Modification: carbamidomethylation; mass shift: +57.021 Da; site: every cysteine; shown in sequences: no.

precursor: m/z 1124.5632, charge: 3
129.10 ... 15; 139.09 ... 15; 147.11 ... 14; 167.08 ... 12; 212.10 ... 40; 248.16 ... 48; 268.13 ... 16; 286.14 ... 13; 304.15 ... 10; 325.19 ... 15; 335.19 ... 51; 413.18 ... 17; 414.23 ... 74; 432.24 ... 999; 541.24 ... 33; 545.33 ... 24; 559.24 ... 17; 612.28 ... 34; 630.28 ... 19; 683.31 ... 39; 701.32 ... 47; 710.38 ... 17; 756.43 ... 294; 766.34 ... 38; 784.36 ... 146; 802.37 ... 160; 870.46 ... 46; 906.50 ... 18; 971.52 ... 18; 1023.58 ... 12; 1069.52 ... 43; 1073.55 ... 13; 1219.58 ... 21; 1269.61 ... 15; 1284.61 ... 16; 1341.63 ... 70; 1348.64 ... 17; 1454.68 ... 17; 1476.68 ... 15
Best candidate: SGAGSAQAATPGLSQGIGLTVAQEM[Oxidation]TTNPNIPSTK
Est. probability: 0.99
Mods: oxidation on M25
Calculated monoisotopic mass: 3370.6675 Da
Mass error: +0.1 ppm
Share of listed intensity explained: 93%
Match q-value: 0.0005
Order not shown by the fragments: S1-Q7, P11-L13, S14-Q15, I17-A22, M25-T26, P29-N30
Peak labels:
  129.10 y1-H2O
  147.11 y1
  212.10 int. NP
  248.16 y2
  268.13 int. PST-H2O
  286.14 int. PST
  325.19 int. PNI
  335.19 y3
  413.18 b6-H2O
  414.23 y4-H2O
  432.24 y4
  541.24 b7-H2O
  545.33 y5
  559.24 b7
  612.28 b8-H2O
  630.28 b8
  683.31 b9-H2O
  701.32 b9
  756.43 y7
  784.36 b10-H2O
  802.37 b10
  870.46 y8
  971.52 y9
  1069.52 b13
  1219.58 y11
  1284.61 b15
  1341.63 b16
  1348.64 y12
  1476.68 y13

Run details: The material is from Drosophila melanogaster. Recorded for this sample: strain: w1118; material: sperm from seminal vesicles; time: 7 days old; medium: cornmeal medium. Enzyme used for proteolysis: trypsin. Measured on Q Exactive.